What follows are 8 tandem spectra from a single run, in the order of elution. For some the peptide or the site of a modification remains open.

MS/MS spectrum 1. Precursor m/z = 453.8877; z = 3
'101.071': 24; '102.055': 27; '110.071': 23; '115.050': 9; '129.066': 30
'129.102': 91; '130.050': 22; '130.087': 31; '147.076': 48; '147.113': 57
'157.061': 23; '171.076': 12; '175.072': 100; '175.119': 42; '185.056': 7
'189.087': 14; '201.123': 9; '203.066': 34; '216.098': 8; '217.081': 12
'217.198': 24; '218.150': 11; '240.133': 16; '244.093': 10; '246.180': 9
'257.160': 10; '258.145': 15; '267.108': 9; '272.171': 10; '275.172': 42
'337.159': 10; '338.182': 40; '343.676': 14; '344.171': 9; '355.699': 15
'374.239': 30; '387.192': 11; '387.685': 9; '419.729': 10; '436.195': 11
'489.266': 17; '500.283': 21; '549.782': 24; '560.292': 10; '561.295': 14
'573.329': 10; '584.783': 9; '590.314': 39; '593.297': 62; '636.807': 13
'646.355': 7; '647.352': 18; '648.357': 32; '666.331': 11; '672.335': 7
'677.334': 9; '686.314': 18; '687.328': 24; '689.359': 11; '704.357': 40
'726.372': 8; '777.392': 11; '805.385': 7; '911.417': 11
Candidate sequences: {"SSSSERPEPQQK": "99%"}
Calculated mass: 1358.6426 Da
From protein: SRSF protein kinase 2 (SRPK2, P78362)
Interpreted peaks: 101.071 is imm(Q); 102.055 is imm(E); 129.102 is y1-H2O+; 130.087 is y1-NH3+; 147.076 is a2+; 147.113 is y1+; 157.061 is b2-H2O+; 175.072 is b2+; 244.093 is b3-H2O+; 257.160 is y2-H2O+; 258.145 is y2-NH3+; 275.172 is y2+; 500.283 is y4+; 549.782 is y9++; 584.783 is y10-NH3++; 593.297 is y10++; 636.807 is y11++; 726.372 is y6+

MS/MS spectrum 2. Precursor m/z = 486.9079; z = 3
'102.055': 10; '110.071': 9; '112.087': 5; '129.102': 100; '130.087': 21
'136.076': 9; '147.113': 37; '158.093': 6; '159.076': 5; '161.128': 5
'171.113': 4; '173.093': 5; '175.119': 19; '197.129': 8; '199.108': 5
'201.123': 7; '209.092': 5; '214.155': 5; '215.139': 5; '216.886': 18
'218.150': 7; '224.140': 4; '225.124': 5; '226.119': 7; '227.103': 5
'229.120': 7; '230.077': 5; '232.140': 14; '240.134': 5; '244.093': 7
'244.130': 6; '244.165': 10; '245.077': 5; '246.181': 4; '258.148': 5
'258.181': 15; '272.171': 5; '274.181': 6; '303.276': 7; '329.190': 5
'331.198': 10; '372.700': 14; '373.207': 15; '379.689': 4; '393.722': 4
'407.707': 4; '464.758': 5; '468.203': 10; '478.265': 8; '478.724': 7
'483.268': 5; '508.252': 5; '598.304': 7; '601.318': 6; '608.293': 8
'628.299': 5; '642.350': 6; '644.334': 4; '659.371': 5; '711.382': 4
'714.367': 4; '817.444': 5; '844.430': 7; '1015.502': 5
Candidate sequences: {"DKAEGGDGKVEPEK": "90%"}
Calculated mass: 1457.6998 Da
From protein: Probable E3 ubiquitin-protein ligase HECTD4 (HECTD4, Q9Y4D8)
Interpreted peaks: 102.055 is imm(E); 129.102 is y1-H2O+; 130.087 is y1-NH3+; 147.113 is y1+; 226.119 is b2-H2O+; 227.103 is b2-NH3+; 230.077 is int(GGD); 244.093 is int(EGG); 244.130 is b2+; 258.148 is y2-H2O+; 373.207 is y3+; 393.722 is y7++; 508.252 is y10++; 601.318 is y5+; 608.293 is y12++; 1015.502 is y10+

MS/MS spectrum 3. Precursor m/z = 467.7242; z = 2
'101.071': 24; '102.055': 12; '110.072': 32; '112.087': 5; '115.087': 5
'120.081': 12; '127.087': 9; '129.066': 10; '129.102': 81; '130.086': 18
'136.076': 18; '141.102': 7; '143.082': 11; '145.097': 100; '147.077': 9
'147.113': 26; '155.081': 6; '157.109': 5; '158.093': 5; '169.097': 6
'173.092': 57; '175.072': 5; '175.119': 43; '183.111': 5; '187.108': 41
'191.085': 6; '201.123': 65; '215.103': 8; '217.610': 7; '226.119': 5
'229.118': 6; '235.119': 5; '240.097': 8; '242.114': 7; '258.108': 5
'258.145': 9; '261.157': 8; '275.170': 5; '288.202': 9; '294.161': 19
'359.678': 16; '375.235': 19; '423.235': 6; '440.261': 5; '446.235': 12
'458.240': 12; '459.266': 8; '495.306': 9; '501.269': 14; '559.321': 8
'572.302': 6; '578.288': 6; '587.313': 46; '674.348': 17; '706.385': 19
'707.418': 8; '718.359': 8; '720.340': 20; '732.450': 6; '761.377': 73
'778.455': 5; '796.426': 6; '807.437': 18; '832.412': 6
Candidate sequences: {"AATGDLAC(+57.02)R": "90%"}
Calculated mass: 933.4338 Da
From protein: Probable G-protein coupled receptor 150 (GPR150, Q8NGU9)
Interpreted peaks: 112.087 is imm(R-NH3); 115.087 is a2+; 143.082 is b2+; 157.109 is y1-H2O+; 158.093 is y1-NH3+; 175.119 is y1+; 226.119 is b3-H2O+

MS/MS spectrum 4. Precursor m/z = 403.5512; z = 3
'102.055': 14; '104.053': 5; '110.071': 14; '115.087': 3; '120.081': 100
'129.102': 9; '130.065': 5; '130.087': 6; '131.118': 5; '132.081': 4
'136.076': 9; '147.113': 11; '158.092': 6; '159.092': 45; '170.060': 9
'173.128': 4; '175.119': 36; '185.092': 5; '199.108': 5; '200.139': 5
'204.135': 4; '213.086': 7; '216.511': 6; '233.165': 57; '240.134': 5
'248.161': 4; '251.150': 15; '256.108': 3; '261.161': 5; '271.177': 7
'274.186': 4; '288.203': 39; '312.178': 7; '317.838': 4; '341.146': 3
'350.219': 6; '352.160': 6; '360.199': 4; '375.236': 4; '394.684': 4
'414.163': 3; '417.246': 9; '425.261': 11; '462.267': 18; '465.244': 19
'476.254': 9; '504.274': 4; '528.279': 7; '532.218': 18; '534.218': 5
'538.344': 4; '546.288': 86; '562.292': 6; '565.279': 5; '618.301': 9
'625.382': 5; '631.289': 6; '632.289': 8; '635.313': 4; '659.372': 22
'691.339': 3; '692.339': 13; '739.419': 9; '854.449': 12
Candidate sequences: {"GSLPDNSILHR": "99%"}
Calculated mass: 1207.6309 Da
From protein: Sorbin and SH3 domain-containing protein 2 (SORBS2, O94875)
Interpreted peaks: 110.071 is imm(H); 158.092 is y1-NH3+; 175.119 is y1+; 240.134 is b3-H2O+; 261.161 is y4-NH3++; 312.178 is y2+; 317.838 is y8+++; 425.261 is y3+; 476.254 is y8++; 538.344 is y4+; 625.382 is y5+; 739.419 is y6+; 854.449 is y7+

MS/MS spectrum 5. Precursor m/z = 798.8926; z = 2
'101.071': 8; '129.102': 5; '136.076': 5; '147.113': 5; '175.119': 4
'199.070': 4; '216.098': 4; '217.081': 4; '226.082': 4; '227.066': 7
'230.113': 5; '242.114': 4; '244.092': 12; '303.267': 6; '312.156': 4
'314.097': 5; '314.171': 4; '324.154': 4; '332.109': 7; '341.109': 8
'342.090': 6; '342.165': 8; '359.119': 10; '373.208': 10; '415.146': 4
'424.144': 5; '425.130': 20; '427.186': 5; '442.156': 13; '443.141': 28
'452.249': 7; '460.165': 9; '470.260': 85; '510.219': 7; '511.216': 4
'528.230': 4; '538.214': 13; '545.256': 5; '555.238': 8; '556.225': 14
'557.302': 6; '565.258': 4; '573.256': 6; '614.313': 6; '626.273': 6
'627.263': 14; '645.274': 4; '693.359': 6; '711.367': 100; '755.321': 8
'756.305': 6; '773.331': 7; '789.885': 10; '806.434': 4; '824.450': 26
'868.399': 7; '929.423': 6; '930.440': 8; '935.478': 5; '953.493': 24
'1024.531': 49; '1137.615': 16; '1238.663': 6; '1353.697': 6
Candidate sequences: {"QDDTLAELPGSPPEK": "99%"}
Calculated mass: 1595.7679 Da
From protein: Reticulon-3 (RTN3, O95197)
Interpreted peaks: 101.071 is a1+; 129.102 is y1-H2O+; 147.113 is y1+; 199.070 is int(DT-H2O); 216.098 is a2+; 217.081 is int(DT); 226.082 is b2-H2O+; 227.066 is b2-NH3+; 242.114 is int(PGS); 244.092 is b2+; 314.097 is int(DDT-H2O); 314.171 is int(LAE); 324.154 is int(PPE); 332.109 is int(DDT); 341.109 is b3-H2O+; 342.090 is b3-NH3+; 359.119 is b3+; 373.208 is y3+; 442.156 is b4-H2O+; 443.141 is b4-NH3+; 452.249 is y4-H2O+; 460.165 is b4+; 470.260 is y4+; 545.256 is a5+; 555.238 is b5-H2O+; 556.225 is b5-NH3+; 565.258 is int(PGSPPE); 573.256 is b5+; 614.313 is y6+; 626.273 is b6-H2O+; 627.263 is b6-NH3+; 693.359 is y7-H2O+; 711.367 is y7+; 755.321 is b7-H2O+; 756.305 is b7-NH3+; 773.331 is b7+; 789.885 is prec-H2O++; 806.434 is y8-H2O+; 824.450 is y8+; 868.399 is b8-H2O+; 935.478 is y9-H2O+; 953.493 is y9+; 1024.531 is y10+; 1137.615 is y11+; 1238.663 is y12+; 1353.697 is y13+

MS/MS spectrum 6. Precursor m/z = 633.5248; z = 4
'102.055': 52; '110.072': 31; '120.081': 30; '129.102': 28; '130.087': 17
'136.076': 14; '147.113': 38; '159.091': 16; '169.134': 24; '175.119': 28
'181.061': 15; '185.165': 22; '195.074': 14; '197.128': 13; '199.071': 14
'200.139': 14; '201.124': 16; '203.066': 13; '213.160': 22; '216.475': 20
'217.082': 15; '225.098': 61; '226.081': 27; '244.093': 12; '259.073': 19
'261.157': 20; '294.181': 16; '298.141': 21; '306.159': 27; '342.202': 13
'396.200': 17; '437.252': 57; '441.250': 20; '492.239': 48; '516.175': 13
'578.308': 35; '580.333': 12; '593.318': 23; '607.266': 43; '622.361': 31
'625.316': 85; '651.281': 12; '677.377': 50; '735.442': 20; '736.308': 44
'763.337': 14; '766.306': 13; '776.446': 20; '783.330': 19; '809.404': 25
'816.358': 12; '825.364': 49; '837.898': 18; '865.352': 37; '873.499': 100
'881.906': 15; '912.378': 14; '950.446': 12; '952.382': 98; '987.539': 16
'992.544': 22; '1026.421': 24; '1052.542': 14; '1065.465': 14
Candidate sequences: {"ENGDESHLPERDSLSEEDWMR": "99%"}
Calculated mass: 2530.0667 Da
From protein: Secretogranin-2 (SCG2, P13521)
Interpreted peaks: 102.055 is a1+; 110.072 is imm(H); 159.091 is imm(W); 175.119 is y1+; 226.081 is b2-H2O+; 244.093 is b2+; 306.159 is y2+; 492.239 is y3+; 607.266 is y4+; 736.308 is y5+; 763.337 is y19+++; 816.358 is y13-H2O++; 825.364 is y13++; 865.352 is y6+; 881.906 is y14++; 952.382 is y7+; 1065.465 is y8+

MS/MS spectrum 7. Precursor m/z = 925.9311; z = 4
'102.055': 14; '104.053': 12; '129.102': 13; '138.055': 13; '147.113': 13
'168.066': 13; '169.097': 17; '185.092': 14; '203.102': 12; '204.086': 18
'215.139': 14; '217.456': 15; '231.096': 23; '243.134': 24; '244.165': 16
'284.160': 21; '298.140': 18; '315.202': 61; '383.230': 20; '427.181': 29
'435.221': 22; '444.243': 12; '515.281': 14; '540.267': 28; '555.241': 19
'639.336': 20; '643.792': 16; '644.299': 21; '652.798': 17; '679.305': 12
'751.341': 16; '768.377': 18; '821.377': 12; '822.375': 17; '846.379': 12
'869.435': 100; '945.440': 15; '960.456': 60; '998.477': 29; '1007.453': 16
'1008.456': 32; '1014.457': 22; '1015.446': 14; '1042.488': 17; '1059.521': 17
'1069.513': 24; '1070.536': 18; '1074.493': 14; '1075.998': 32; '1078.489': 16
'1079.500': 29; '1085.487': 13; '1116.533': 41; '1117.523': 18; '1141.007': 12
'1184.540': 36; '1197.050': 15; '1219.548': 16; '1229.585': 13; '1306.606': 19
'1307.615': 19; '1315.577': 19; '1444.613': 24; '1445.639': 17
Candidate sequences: {"TEEQKTEVEETAGSVPAEELVEMDAEPQEAEPAK": "90%"}
Calculated mass: 3699.6833 Da
From protein: A-kinase anchor protein 12 (AKAP12, Q02952)
Interpreted peaks: 102.055 is imm(E); 104.053 is imm(M); 129.102 is y1-H2O+; 147.113 is y1+; 169.097 is int(PA); 203.102 is a2+; 215.139 is int(EL-CO); 231.096 is b2+; 243.134 is int(EL); 284.160 is int(SVP); 298.140 is int(PAE); 315.202 is y3+; 427.181 is int(PAEE); 435.221 is y8++; 444.243 is y4+; 515.281 is y5+; 540.267 is int(PAEEL); 555.241 is int(PQEAE); 639.336 is int(PAEELV); 643.792 is b11-H2O++; 644.299 is b11-H2O++ 13C; 652.798 is b11++; 679.305 is b12-H2O++; 751.341 is b14-H2O++; 846.379 is b7+; 869.435 is y8+; 945.440 is b8+; 998.477 is y9+; 1014.457 is b19-NH3++; 1069.513 is y10+; 1074.493 is b9+; 1079.500 is b20++; 1184.540 is y11+; 1315.577 is y12+; 1444.613 is y13+

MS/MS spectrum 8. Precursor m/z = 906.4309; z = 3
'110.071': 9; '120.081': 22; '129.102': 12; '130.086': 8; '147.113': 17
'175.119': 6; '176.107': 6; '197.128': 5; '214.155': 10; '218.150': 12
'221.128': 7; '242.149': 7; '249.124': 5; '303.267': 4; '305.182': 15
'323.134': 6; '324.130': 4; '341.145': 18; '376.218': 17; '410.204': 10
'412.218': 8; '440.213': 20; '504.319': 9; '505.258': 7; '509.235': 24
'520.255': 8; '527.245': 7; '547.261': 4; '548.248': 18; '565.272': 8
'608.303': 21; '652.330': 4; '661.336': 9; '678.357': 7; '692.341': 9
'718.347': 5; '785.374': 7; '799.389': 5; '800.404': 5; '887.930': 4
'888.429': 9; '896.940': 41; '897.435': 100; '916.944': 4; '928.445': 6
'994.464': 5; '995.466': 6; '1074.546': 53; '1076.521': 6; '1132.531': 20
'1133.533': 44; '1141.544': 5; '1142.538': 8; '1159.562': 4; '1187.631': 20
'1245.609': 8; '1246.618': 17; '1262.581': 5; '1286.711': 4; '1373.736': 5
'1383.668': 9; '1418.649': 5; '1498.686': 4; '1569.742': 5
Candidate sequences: {"FTGESYTVLGDTAIESGQHYWEVK": "60%", "none of these": "40%"}
Interpreted peaks: 110.071 is imm(H); 120.081 is imm(F); 129.102 is y1-H2O+; 130.086 is y1-NH3+; 147.113 is y1+; 221.128 is a2+; 249.124 is b2+; 916.944 is y16++; 1133.533 is y9+; 1262.581 is y10+
Likely interfering peptide: QLADHLGFEFFEASAK, 2+, precursor 905.44. Ions: 218.150 is y2+; 242.149 is b2+; 305.182 is y3+; 376.218 is y4+; 505.258 is y5+; 565.272 is b5+; 652.330 is y6+; 678.357 is b6+; 928.445 is y8+; 1132.531 is y10+; 1245.609 is y11+

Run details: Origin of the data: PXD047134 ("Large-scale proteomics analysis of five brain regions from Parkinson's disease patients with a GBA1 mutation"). The sample was taken from Homo sapiens. Sample conditions: material: brain tissue; clinical group: idiopathic Parkinson's disease. The protease here was trypsin. Instrument and fragmentation method: Q Exactive HF, HCD.